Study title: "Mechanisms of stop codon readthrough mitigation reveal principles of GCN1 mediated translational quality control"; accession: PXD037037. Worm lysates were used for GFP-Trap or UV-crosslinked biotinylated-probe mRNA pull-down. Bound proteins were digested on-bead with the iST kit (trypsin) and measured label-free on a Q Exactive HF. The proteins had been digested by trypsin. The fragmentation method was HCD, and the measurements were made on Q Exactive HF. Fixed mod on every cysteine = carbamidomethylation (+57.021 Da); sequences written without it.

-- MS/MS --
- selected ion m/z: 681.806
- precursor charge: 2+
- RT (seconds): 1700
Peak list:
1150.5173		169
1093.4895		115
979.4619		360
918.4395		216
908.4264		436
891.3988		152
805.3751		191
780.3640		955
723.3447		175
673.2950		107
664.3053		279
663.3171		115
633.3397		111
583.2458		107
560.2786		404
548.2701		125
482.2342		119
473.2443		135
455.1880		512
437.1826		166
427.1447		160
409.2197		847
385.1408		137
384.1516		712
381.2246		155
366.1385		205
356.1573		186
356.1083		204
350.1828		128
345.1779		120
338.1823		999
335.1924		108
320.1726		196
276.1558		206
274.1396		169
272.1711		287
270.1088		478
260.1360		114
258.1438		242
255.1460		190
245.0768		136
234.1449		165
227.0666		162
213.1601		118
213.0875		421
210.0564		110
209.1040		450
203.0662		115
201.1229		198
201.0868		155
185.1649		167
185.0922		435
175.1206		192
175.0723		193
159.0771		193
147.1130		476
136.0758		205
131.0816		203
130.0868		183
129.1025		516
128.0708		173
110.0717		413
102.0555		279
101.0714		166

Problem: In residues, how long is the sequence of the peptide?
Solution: It contains 13 residues.

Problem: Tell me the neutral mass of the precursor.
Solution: Computed: 1361.597 Da. Method: (m/z − 1.00728) × 2.

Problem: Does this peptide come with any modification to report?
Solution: Negative.

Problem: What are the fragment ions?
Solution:
147.1130  y1
276.1558  y2
548.2701  y6
805.3751  y8
918.4395  y9
245.0768  b2
129.1025  y1-H2O
130.0868  y1-NH3
258.1438  y2-H2O
473.2443  y5-H2O
227.0666  b2-H2O
356.1083  b3-H2O
427.1447  b4-H2O
102.0555  a1
673.2950  precursor-NH3²⁺
101.0714  immonium Q

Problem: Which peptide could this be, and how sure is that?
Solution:
#1 EDEALEQGTGGEK 99%